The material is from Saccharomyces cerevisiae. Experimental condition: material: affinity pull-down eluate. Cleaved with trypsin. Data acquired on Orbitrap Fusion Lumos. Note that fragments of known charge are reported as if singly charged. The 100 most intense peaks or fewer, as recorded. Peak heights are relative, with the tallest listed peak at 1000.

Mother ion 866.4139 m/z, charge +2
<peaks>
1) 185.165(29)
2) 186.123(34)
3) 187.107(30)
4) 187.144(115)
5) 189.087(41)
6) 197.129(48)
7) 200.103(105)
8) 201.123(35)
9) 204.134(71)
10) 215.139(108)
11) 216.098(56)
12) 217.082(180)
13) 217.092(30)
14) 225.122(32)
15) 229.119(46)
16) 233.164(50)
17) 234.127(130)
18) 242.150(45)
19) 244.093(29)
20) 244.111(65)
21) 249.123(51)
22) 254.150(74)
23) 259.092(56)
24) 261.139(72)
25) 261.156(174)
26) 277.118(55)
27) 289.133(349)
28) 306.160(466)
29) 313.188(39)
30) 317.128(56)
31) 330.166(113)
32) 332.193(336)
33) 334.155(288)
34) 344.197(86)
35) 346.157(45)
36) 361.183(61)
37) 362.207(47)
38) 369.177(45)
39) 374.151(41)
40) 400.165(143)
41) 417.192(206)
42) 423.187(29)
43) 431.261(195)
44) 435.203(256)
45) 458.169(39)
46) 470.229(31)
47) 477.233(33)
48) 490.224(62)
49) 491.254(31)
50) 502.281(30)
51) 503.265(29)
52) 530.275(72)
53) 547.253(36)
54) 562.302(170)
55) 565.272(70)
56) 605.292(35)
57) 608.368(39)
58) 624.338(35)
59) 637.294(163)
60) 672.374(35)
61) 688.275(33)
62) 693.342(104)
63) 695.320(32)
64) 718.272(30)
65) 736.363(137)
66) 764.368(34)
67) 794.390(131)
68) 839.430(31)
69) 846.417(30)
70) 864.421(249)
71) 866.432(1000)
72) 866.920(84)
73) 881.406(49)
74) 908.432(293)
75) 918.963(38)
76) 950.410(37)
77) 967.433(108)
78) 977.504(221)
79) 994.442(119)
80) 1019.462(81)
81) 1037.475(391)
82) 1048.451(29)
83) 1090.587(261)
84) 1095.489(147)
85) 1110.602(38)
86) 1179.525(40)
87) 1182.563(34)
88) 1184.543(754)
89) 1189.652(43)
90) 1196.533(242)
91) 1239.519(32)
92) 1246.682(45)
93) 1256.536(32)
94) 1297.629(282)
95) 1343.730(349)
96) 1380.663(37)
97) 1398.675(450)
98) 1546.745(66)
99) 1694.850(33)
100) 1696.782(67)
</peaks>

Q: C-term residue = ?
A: K, that is, lysine.

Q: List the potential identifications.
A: WFTLFENTMMVAGGK
Confidence in the match: very strong

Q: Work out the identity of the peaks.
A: [(204.134, "y2"), (261.156, "y3"), (332.193, "y4"), (431.261, "y5"), (562.302, "y6"), (693.342, "y7"), (794.390, "y8"), (908.432, "y9"), (1037.475, "y10"), (1184.543, "y11"), (1297.629, "y12"), (1398.675, "y13"), (334.155, "b2"), (435.203, "b3"), (186.123, "y2-18"), (187.107, "y2-17"), (1019.462, "y10-18"), (1380.663, "y13-18"), (764.368, "y14-18^2"), (417.192, "b3-18"), (530.275, "b4-18"), (306.160, "a2"), (187.144, "TL-28 internal"), (197.129, "TL-18 internal"), (215.139, "TL internal"), (216.098, "NT internal"), (244.093, "EN internal"), (249.123, "FT internal"), (277.118, "FE internal"), (344.197, "FTL-18 internal"), (362.207, "FTL internal")]

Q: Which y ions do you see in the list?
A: y2, y3, y4, y5, y6, y7, y8, y9, y10, y11, y12 and y13.